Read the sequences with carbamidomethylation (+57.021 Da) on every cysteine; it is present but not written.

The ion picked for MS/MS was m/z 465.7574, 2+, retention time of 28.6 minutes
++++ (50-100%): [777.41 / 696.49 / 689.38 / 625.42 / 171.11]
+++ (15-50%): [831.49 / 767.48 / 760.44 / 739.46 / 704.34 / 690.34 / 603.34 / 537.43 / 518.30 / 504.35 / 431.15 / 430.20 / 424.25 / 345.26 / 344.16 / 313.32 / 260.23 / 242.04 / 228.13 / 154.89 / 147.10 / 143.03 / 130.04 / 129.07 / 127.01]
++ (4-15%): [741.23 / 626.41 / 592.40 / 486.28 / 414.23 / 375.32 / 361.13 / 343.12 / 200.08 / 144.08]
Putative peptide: VAAPNM(ox)ALK (almost certain, 99%)
PTMs: oxidation on M6
Share of listed intensity explained: 41%
Neutral mass: 929.500 Da
Identified fragments: y(1)-H2O (129.07), a(2) (143.03), y(1) (147.10), b(2) (171.11), b(3) (242.04), y(2) (260.23), y(3)-H2O (313.32), y(6)²⁺ (345.26), y(5) (592.40), y(6) (689.38), y(7) (760.44), y(8) (831.49)

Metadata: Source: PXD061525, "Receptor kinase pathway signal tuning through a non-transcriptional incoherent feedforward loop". The biological source of the sample is Arabidopsis thaliana. The sample: treatment: CLE45 peptide; material: roots; dose: 20 nM; time: 3 h treatment; extract: anti-GFP immunoprecipitate, gel lane 15-250 kDa. Digestion enzyme: trypsin. Acquisition instrument: Orbitrap Fusion. Fragments were measured at unit resolution, so match them within 0.5 m/z.